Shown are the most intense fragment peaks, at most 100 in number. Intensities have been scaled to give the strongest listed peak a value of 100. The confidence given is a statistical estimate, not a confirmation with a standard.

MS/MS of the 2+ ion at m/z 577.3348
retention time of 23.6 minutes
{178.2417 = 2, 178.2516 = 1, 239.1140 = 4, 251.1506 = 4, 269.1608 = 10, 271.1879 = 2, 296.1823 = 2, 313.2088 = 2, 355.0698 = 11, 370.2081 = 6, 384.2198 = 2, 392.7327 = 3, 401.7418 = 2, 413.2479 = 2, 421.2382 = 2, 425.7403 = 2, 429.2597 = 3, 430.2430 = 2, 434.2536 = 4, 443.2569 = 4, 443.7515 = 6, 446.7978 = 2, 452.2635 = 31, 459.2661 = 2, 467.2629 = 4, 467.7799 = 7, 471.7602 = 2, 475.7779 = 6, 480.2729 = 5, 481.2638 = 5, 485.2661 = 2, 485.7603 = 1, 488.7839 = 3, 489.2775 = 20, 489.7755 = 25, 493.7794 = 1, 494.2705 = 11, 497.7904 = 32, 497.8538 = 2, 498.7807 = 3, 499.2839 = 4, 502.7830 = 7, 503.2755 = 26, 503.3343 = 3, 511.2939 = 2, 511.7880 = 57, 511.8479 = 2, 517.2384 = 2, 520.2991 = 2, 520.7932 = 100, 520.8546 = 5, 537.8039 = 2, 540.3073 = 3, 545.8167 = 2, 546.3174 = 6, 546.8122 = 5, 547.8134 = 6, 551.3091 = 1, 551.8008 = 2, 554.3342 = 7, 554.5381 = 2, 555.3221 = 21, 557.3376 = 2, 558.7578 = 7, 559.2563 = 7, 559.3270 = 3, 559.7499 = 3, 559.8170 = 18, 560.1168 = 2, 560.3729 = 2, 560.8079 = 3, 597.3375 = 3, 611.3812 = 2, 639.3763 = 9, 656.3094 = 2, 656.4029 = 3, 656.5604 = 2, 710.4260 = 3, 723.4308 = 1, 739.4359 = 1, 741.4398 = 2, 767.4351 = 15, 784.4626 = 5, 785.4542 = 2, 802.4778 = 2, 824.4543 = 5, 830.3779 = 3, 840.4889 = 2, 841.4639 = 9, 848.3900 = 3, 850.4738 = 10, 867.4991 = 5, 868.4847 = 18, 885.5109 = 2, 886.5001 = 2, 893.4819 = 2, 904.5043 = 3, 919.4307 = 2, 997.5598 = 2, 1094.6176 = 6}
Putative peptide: RRMLVQTHL - 99%
Modified residues: none
Chemical formula: C49H88N18O12S
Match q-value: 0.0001
Protein match: Septin-1 (SEPTIN1, Q8WYJ6)
Taxon: Homo sapiens
Fragment annotation: 251.1506 = y(2)-H2O | 269.1608 = y(2) | 296.1823 = b(2)-NH3 | 313.2088 = b(2) | 370.2081 = y(3) | 384.2198 = b(6)-NH3(2+) | 392.7327 = b(6)(2+) | 421.2382 = y(7)(2+) | 434.2536 = b(7)-H2O(2+) | 443.2569 = b(7)(2+) | 499.2839 = y(8)(2+) | 502.7830 = b(8)-H2O(2+) | 503.2755 = b(8)-NH3(2+) | 511.7880 = b(8)(2+) | 540.3073 = b(4)-NH3 | 557.3376 = b(4) | 597.3375 = y(5) | 639.3763 = b(5)-NH3 | 656.4029 = b(5) | 710.4260 = y(6) | 767.4351 = b(6)-NH3 | 784.4626 = b(6) | 841.4639 = y(7) | 867.4991 = b(7)-H2O | 868.4847 = b(7)-NH3 | 885.5109 = b(7) | 997.5598 = y(8)

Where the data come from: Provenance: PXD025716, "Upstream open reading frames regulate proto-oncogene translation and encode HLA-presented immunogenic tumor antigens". Material from Homo sapiens was analysed. Experimental condition: material: CD34-enriched hematopoietic progenitor cells from mobilized blood; clinical group: benign (no hematological malignancy); extract: HLA class I peptides (W6/32 immunoaffinity); method: nano-LC-MS/MS, Orbitrap Fusion Lumos, CID, positive. Note that the peptides were measured with no protease digestion. Fragmentation by CID.